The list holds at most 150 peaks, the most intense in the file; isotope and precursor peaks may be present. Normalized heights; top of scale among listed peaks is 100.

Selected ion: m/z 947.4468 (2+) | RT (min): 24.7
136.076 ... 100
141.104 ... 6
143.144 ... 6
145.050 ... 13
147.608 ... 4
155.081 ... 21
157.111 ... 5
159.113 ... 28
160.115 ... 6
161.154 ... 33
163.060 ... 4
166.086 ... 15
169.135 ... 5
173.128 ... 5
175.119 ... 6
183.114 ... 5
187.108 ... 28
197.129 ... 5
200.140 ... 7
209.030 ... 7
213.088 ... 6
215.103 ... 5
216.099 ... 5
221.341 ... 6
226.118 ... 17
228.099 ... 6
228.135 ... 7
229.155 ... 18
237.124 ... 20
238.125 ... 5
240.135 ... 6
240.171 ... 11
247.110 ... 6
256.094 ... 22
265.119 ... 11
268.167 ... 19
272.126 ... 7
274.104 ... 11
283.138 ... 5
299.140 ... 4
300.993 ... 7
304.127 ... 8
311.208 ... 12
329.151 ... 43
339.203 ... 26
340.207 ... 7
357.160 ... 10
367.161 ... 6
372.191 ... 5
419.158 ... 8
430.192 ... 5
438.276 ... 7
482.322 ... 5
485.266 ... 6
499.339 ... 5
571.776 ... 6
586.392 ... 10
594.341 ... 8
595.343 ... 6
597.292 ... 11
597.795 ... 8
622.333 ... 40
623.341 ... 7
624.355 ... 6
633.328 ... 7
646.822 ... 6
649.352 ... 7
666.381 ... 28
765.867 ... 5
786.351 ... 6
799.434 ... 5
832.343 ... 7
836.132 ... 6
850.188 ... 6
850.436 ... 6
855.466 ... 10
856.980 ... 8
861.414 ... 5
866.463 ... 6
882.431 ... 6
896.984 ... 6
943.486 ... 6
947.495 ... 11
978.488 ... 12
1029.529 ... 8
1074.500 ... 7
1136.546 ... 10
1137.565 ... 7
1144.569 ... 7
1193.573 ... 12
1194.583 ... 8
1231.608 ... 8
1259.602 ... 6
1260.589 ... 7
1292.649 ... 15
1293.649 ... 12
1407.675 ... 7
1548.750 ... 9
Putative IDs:
1. DKLGAHPMQSAGVDGTYF [high]
Calculated monoisotopic mass: 1892.8727 Da | Share of listed intensity explained: 43% | Source protein: 1,4-alpha-glucan branching enzyme GlgB (glgB, A0A0K2GH17) | Protein positions: 35-52 | Precursor neutral mass: 1892.879 Da | Stretches of unproven order: D1-A5, P7-M8, S10-A11
Annotated peaks:
imm. Y 136.076
y1 166.086
internal-SAG 216.099
b2-H2O 226.118
internal-AGV 228.135
internal-DGT-H2O 256.094
internal-GVD 272.126
internal-DGT 274.104
y2 329.151
b3-H2O 339.203
b3-H2O isotope 340.207
internal-PMQ 357.160
y3 430.192
b5 485.266
a6 594.341
a6 isotope 595.343
b12^2 597.292
b12^2 isotope 597.795
b6 622.333
b6 isotope 623.341
b13^2 646.822
b8 850.436
b9 978.488
b11 1136.546
b12 1193.573
b12 isotope 1194.583
b13 1292.649
b13 isotope 1293.649
b14 1407.675

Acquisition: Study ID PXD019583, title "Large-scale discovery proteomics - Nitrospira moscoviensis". The sample was sourced from Nitrospira moscoviensis. The sample: strain: M-1; genome: NZ_CP011801.1; material: cells; medium: NOB mineral salts medium with nitrite; setting: membrane bioreactor, steady state; extract: membrane protein fraction (DDM solubilised). For digestion, chymotrypsin was used. The instrument was Q Exactive.